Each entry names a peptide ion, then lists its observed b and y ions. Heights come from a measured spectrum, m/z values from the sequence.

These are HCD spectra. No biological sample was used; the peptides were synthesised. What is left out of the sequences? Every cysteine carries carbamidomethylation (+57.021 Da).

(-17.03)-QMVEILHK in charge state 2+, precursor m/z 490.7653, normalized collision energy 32
-----
- 147.113:0.28 = y(1)+
- 243.080:0.14 = b(2)+
- 284.172:0.75 = y(2)+
- 320.195:0.05 = y(5)++
- 342.148:0.51 = b(3)+
- 369.729:0.35 = y(6)++
- 397.256:0.54 = y(3)+
- 435.249:0.03 = y(7)++
- 471.191:0.39 = b(4)+
- 510.340:0.63 = y(4)+
- 584.275:0.10 = b(5)+
- 639.382:1.00 = y(5)+
- 697.359:0.03 = b(6)+
- 738.451:0.36 = y(6)+
- 834.418:0.03 = b(7)+
-----

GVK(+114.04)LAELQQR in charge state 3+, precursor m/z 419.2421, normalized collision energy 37
-----
- 157.097:0.09 = b(2)+
- 175.119:0.58 = y(1)+
- 272.664:0.02 = y(4)++
- 303.178:0.44 = y(2)+
- 372.704:0.17 = y(6)++
- 399.235:0.23 = b(3)+
- 431.236:1.00 = y(3)+
- 512.319:0.06 = b(4)+
- 544.320:0.68 = y(4)+
- 583.356:0.06 = b(5)+
- 673.363:0.34 = y(5)+
- 712.399:0.05 = b(6)+
- 744.400:0.42 = y(6)+
- 857.484:0.13 = y(7)+
-----

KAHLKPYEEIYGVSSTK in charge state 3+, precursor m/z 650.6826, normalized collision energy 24
-----
- 147.113:0.06 = y(1)+
- 200.139:0.11 = b(2)+
- 248.160:0.04 = y(2)+
- 289.692:0.01 = b(5)++
- 335.193:0.05 = y(3)+
- 337.198:0.11 = b(3)+
- 338.219:0.02 = b(6)++
- 371.193:0.09 = y(7)++
- 419.750:0.10 = b(7)++
- 422.225:0.12 = y(4)+
- 427.735:0.03 = y(8)++
- 450.282:0.17 = b(4)+
- 484.272:0.20 = b(8)++
- 521.293:0.07 = y(5)+
- 548.793:0.47 = b(9)++
- 578.314:0.59 = y(6)+
- 605.335:0.86 = b(10)++
- 638.309:0.02 = y(11)++
- 686.867:0.49 = b(11)++
- 715.377:0.09 = b(12)++
- 741.378:1.00 = y(7)+
- 750.883:0.12 = y(13)++
- 764.912:0.11 = b(13)++
- 807.425:0.10 = y(14)++
- 808.428:0.06 = b(14)++
- 838.493:0.03 = b(7)+
- 851.944:0.01 = b(15)++
- 854.462:0.21 = y(8)+
- 875.954:0.32 = y(15)++
- 902.467:0.02 = b(16)++
- 911.473:0.23 = y(16)++
- 967.536:0.04 = b(8)+
- 983.504:0.13 = y(9)+
- 1096.579:0.06 = b(9)+
- 1112.547:0.06 = y(10)+
- 1209.663:0.03 = b(10)+
- 1275.610:0.02 = y(11)+
- 1372.663:0.06 = y(12)+
-----

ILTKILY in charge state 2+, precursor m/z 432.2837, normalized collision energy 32
-----
- 182.081:0.28 = y(1)+
- 227.175:0.42 = b(2)+
- 295.165:0.11 = y(2)+
- 328.223:0.04 = b(3)+
- 408.249:0.04 = y(3)+
- 456.318:1.00 = b(4)+
- 536.344:0.12 = y(4)+
- 569.402:0.34 = b(5)+
- 637.392:0.41 = y(5)+
- 682.486:0.03 = b(6)+
- 750.476:0.14 = y(6)+
-----

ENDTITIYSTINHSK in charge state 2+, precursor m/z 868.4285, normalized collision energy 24
-----
- 147.113:0.04 = y(1)+
- 234.145:0.11 = y(2)+
- 244.093:0.06 = b(2)+
- 359.120:0.07 = b(3)+
- 460.167:0.18 = b(4)+
- 485.247:0.14 = y(4)+
- 573.251:0.16 = b(5)+
- 638.848:0.05 = y(11)++
- 674.299:0.11 = b(6)+
- 699.378:0.10 = y(6)+
- 746.886:0.08 = y(13)++
- 786.410:0.38 = y(7)+
- 949.474:0.86 = y(8)+
- 1062.558:0.46 = y(9)+
- 1163.605:1.00 = y(10)+
- 1276.690:0.24 = y(11)+
- 1492.764:0.05 = y(13)+
- 1502.712:0.05 = b(13)+
-----

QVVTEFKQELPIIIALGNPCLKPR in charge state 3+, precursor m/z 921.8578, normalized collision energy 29
-----
- 175.119:0.13 = y(1)+
- 228.134:0.53 = b(2)+
- 272.172:0.33 = y(2)+
- 327.203:0.13 = b(3)+
- 400.267:0.07 = y(3)+
- 428.250:0.13 = b(4)+
- 471.253:0.07 = y(8)++
- 545.282:0.13 = b(9)++
- 557.293:0.13 = b(5)+
- 563.313:0.13 = y(10)++
- 650.351:0.33 = b(11)++
- 706.893:0.27 = b(12)++
- 763.435:0.27 = b(13)++
- 770.434:0.47 = y(6)+
- 819.977:0.13 = b(14)++
- 884.477:0.27 = y(7)+
- 941.499:1.00 = y(8)+
- 1030.606:0.07 = y(18)++
- 1054.583:0.47 = y(9)+
- 1089.557:0.13 = b(9)+
- 1125.620:0.53 = y(10)+
- 1202.642:0.27 = b(10)+
- 1238.704:0.40 = y(11)+
- 1268.720:0.07 = y(22)++
- 1561.925:0.13 = y(14)+
-----

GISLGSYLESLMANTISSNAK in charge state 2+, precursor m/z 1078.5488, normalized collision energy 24
-----
- 147.113:0.06 = y(1)+
- 171.113:0.06 = b(2)+
- 218.150:0.08 = y(2)+
- 258.145:0.25 = b(3)+
- 332.193:0.09 = y(3)+
- 371.229:0.05 = b(4)+
- 419.225:0.21 = y(4)+
- 428.250:0.08 = b(5)+
- 506.257:0.72 = y(5)+
- 515.282:0.09 = b(6)+
- 619.341:0.14 = y(6)+
- 678.346:0.18 = b(7)+
- 720.389:0.20 = y(7)+
- 791.430:0.16 = b(8)+
- 821.411:0.01 = y(15)++
- 834.432:0.44 = y(8)+
- 905.469:0.76 = y(9)+
- 920.472:0.14 = b(9)+
- 949.980:0.07 = y(18)++
- 993.496:0.10 = y(19)++
- 1007.504:0.10 = b(10)+
- 1036.509:1.00 = y(10)+
- 1120.589:0.11 = b(11)+
- 1149.593:0.36 = y(11)+
- 1236.625:0.81 = y(12)+
- 1251.629:0.08 = b(12)+
- 1322.666:0.06 = b(13)+
- 1365.668:0.71 = y(13)+
- 1436.709:0.01 = b(14)+
- 1478.752:0.57 = y(14)+
- 1537.757:0.03 = b(15)+
- 1641.815:0.19 = y(15)+
- 1650.841:0.03 = b(16)+
- 1728.847:0.12 = y(16)+
- 1785.869:0.19 = y(17)+
-----

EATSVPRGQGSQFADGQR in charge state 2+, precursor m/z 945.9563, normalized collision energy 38
-----
- 175.119:0.23 = y(1)+
- 201.087:0.06 = b(2)+
- 302.135:0.02 = b(3)+
- 360.199:1.00 = y(3)+
- 389.167:0.02 = b(4)+
- 475.226:0.02 = y(4)+
- 546.263:0.02 = y(5)+
- 693.331:0.06 = y(6)+
- 702.342:0.11 = y(13)++
- 741.389:0.03 = b(7)+
- 821.390:0.02 = y(7)+
- 881.435:0.08 = y(17)++
- 908.422:0.02 = y(8)+
- 965.444:0.09 = y(9)+
- 1150.524:0.10 = y(11)+
- 1198.581:0.03 = b(12)+
- 1531.714:0.26 = b(15)+
-----

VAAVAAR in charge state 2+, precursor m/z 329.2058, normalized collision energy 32
-----
- 171.113:0.63 = b(2)+
- 175.119:0.73 = y(1)+
- 208.634:0.01 = y(4)++
- 242.150:0.37 = b(3)+
- 246.156:0.08 = y(2)+
- 317.193:0.38 = y(3)+
- 416.262:0.36 = y(4)+
- 487.299:1.00 = y(5)+
- 558.336:0.85 = y(6)+
-----

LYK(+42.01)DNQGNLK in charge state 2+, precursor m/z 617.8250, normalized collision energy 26
-----
- 147.113:0.08 = y(1)+
- 260.197:0.07 = y(2)+
- 277.155:0.19 = b(2)+
- 374.240:0.04 = y(3)+
- 431.261:0.12 = y(4)+
- 447.260:0.22 = b(3)+
- 479.751:0.49 = y(8)++
- 559.320:0.06 = y(5)+
- 561.283:0.59 = y(9)++
- 562.287:0.05 = b(4)+
- 673.363:0.20 = y(6)+
- 676.330:0.02 = b(5)+
- 788.390:0.67 = y(7)+
- 804.389:0.01 = b(6)+
- 958.495:1.00 = y(8)+
- 975.453:0.04 = b(8)+
- 1088.537:0.03 = b(9)+
- 1121.559:0.10 = y(9)+
-----

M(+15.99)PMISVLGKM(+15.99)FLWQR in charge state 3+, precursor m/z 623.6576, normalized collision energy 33
-----
- 175.119:0.38 = y(1)+
- 245.095:0.49 = b(2)+
- 245.132:0.07 = y(3)++
- 303.178:0.19 = y(2)+
- 376.136:0.16 = b(3)+
- 448.726:0.05 = y(6)++
- 489.257:0.78 = y(3)+
- 512.773:0.13 = y(7)++
- 541.284:0.24 = y(8)++
- 576.252:0.05 = b(5)+
- 597.826:0.26 = y(9)++
- 602.341:0.78 = y(4)+
- 647.360:0.18 = y(10)++
- 675.320:0.08 = b(6)+
- 690.876:0.64 = y(11)++
- 747.419:0.49 = y(12)++
- 749.409:1.00 = y(5)+
- 788.404:0.07 = b(7)+
- 812.939:0.11 = y(13)++
- 845.426:0.05 = b(8)+
- 861.465:0.06 = y(14)++
- 896.445:0.51 = y(6)+
- 973.521:0.06 = b(9)+
- 1024.540:0.06 = y(7)+
- 1081.561:0.37 = y(8)+
- 1194.645:0.19 = y(9)+
- 1380.746:0.09 = y(11)+
-----